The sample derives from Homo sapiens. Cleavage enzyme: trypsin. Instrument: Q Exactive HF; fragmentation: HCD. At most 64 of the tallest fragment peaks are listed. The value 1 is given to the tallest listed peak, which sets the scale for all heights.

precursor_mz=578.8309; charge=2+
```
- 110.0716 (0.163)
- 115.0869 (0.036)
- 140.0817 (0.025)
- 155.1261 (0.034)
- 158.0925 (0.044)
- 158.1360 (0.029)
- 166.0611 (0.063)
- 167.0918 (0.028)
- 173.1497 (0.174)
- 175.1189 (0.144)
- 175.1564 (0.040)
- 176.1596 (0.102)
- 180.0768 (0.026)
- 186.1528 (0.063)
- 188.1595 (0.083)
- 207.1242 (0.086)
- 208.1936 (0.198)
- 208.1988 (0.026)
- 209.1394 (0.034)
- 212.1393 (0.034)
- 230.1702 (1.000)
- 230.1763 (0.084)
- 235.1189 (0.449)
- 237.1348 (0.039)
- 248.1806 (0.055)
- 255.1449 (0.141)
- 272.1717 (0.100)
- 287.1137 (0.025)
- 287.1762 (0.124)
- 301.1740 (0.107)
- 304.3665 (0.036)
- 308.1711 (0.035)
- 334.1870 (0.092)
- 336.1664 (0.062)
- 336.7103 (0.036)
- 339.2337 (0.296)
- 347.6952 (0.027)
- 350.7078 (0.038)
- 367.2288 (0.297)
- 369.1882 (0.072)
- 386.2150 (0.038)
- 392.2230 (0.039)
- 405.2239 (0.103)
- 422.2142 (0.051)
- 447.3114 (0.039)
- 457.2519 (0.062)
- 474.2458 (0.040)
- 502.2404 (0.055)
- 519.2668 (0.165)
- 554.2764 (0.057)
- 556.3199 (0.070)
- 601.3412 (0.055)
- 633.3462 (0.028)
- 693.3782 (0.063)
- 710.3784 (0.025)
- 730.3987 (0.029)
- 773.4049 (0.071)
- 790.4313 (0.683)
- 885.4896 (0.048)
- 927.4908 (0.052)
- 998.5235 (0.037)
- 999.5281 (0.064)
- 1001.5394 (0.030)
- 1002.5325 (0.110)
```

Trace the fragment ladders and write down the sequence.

Charge 2+ and m/z 578.8309 put the neutral mass of the precursor at 1155.647 Da.

y series, C-terminal residue first, counted from water plus a proton (19.018):
y1 175.1189: +156.1011 = R
y2 272.1717: +97.0528 = P
y3 386.2150: +114.0433 = N
y4 457.2519: +71.0369 = A
y5 556.3199: +99.0680 = V
y6 693.3782: +137.0583 = H
y7 790.4313: +97.0531 = P
Taking the last y ion from MH+ leaves 366.22 = H with the terminal +229.16

In the b series, reading runs from the N-terminus and begins at a proton (1.007):
b1 367.2288: +366.2215 = H with the terminal +229.16
b3 601.3412: +234.1124 = perhaps A + Y, or F + S, or H + P (order unknown)
b(n) 885.4896: +284.1484 = perhaps Q + R (order unknown)
MH+ minus water minus the last b ion: 253.15 = perhaps P + R (order unknown)

Record: peptide (tmt)-HPHVANPR, matched; mass 1155.646 Da, calculated.

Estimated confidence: 99%
Identified fragments: 110.07 (imm. H), 158.09 (y(1)-NH3), 175.12 (y(1)), 230.17 (intact tag), 255.14 (y(2)-NH3), 272.17 (y(2)), 308.17 (internal HVA), 334.19 (internal PHV), 339.23 (a(1)), 350.71 (b(4)++), 367.23 (b(1)), 369.19 (y(3)-NH3), 386.22 (y(3)), 405.22 (internal PHVA), 422.21 (internal HVAN), 457.25 (y(4)), 519.27 (internal PHVAN), 556.32 (y(5)), 601.34 (b(3)), 693.38 (y(6)), 773.40 (y(7)-NH3), 790.43 (y(7)), 885.49 (b(6))